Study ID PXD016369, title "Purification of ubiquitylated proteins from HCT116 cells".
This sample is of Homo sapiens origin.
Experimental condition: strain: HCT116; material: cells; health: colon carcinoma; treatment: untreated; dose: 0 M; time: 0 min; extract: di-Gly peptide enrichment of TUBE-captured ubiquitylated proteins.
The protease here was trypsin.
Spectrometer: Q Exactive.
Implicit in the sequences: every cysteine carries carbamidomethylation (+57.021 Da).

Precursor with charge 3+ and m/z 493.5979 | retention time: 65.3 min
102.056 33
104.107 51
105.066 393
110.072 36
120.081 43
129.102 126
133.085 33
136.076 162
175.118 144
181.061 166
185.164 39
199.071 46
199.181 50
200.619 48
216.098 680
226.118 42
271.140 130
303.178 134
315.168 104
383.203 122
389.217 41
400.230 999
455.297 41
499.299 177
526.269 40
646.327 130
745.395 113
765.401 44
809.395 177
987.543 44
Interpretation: SQVLK[GG]YM[Oxidation]VPGAR (confidence 99%)
Modified residues: a diglycine remnant of ubiquitin on K5 and oxidation on M7; Formula: C64H107N19O19S; Theoretical neutral mass: 1477.7711 Da; Error: +0.5 ppm; Explained intensity: 73%; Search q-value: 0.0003; Source protein: E3 ubiquitin-protein ligase HECTD1 (HECTD1, Q9ULT8); Protein's organism: Homo sapiens; Observed mass: 1477.772 Da; Order not fixed by the main ion series: S1-Q2, G10-A11
Peak annotations:
102.056 33 ?
104.107 51 ?
105.066 393 ?
110.072 36 ?
120.081 43 ?
129.102 126 ?
133.085 33 ?
136.076 162 imm(Y)
175.118 144 y1+
181.061 166 ?
185.164 39 ?
199.071 46 b2-NH3+
199.181 50 ?
200.619 48 y4++
216.098 680 b2+
226.118 42 PGA internal
271.140 130 ?
303.178 134 y3+
315.168 104 b3+
383.203 122 y4-NH3+
389.217 41 ?
400.230 999 y4+
455.297 41 VLK[GG] internal
499.299 177 y5+
526.269 40 y8++
646.327 130 y6+
745.395 113 y7-CH4SO+
765.401 44 ?
809.395 177 y7+
987.543 44 y8-CH4SO+